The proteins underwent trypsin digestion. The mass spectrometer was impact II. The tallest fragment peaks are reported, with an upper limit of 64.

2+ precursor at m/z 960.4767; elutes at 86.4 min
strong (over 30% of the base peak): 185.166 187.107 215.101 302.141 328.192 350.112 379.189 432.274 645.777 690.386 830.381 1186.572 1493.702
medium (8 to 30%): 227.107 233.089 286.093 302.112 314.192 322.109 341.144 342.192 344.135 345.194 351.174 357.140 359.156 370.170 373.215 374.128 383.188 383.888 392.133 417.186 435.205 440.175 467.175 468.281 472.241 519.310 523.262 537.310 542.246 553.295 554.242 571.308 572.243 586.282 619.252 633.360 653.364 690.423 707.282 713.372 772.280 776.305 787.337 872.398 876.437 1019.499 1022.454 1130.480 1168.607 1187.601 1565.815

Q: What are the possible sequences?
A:
  DVLVSGYYFWGNSTLAK	0.99

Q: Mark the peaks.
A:
187.107	a2
215.101	b2
328.192	b3
432.274	y4
519.310	y5
553.295	b6-H2O
554.242	internal-YFWG
571.308	b6
633.360	y6
690.386	y7
1186.572	y10
1493.702	y13